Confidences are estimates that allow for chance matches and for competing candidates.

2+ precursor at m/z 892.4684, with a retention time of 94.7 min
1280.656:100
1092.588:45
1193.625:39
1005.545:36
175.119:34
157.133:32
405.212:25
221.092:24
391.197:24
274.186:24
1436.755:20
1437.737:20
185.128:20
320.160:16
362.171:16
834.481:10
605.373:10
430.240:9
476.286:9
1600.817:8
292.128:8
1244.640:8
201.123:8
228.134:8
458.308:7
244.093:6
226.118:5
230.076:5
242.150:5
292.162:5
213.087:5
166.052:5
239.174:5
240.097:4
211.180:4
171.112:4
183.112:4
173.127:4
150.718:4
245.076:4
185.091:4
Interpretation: AIYGVSTSGNTQFAIVR, near certain
Modified residues: none
Molecular formula: C79H126N22O25
Theoretical neutral mass: 1782.9264 Da
Precursor error: -2.4 ppm
Cleavages seen: 11 of 16
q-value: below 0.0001
Protein match: Uncharacterized protein (SPO1272, Q5LTY8)
Organism: Ruegeria pomeroyi
Neutral mass: 1782.922 Da
Order not fixed by the main ion series: A1-I2, T7-S8, G9-N10, T11-Q12, A14-I15
Labelled peaks:
- y(12), 1280.656
- y(11), 1193.625
- y(9), 1005.545
- y(1), 175.119
- a(2), 157.133
- b(4), 405.212
- int YG, 221.092
- y(2), 274.186
- y(14), 1436.755
- b(2), 185.128
- int YGV, 320.160
- y(7), 834.481
- y(5), 605.373
- y(4), 458.308

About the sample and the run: Organisms in this study: Alteromonas macleodii and Ruegeria pomeroyi DSS-3. Sample conditions: strain: DSS-3; material: cells; medium: acetate. Proteins were proteolysed with trypsin. Measured on Orbitrap Fusion.